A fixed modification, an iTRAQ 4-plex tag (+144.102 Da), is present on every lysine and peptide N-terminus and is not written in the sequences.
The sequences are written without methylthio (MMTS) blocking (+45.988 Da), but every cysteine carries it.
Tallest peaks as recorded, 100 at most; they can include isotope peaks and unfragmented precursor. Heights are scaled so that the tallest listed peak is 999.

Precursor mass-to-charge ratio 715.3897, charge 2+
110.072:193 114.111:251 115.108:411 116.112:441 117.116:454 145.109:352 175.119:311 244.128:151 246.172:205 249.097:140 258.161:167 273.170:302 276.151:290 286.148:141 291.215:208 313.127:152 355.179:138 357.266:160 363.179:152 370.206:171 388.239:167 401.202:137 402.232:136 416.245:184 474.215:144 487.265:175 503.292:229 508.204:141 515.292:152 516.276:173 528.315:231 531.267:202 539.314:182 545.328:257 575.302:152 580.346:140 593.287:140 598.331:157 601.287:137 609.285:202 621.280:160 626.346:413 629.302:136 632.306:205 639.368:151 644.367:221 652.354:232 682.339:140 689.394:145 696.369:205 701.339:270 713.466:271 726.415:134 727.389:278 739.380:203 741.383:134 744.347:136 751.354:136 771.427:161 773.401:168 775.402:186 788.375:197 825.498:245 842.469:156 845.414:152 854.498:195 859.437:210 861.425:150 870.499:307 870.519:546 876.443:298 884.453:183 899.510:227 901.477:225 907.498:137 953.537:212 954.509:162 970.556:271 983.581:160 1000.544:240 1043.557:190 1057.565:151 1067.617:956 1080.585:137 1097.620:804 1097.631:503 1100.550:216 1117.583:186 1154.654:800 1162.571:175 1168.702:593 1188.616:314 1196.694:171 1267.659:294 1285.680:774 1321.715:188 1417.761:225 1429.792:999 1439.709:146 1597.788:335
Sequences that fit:
* MSPAGEALLAVAR	99%
PTMs: only the fixed ones
Elemental formula: C59[13C]3H108N17[15N]O18S
Calculated mass: 1428.7881 Da
Explained intensity: 28%
Bonds covered: 7 of 12
Measured neutral mass: 1428.765 Da
Order taken from the database: G5-E6, L8-A12
Fragment matches: tag reporter (114.111), tag reporter (115.108), tag reporter (116.112), tag reporter (117.116), cleaved tag (145.109), y1 (175.119), b1 (276.151), b2 (363.179), b4 (531.267), y7 (713.466), b7 (788.375), y8-NH3 (825.498), y10-NH3 (953.537), y10 (970.556), y11 (1067.617), y12 (1154.654), precursor (1429.792)

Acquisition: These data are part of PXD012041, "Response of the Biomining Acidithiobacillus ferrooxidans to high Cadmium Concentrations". Sample organism: Acidithiobacillus ferrooxidans ATCC 53993. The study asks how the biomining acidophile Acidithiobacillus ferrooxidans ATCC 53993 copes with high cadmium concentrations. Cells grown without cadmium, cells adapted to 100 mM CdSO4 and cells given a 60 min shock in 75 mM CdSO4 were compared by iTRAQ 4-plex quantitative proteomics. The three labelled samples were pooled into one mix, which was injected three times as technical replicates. Sample conditions: strain: ATCC 53993; material: cells; itraq mix: control (114), adapted to 100 mM CdSO4 (115), 60 min shock in 75 mM CdSO4 (116). Protein digestion was performed with trypsin. Instrument | TripleTOF 5600.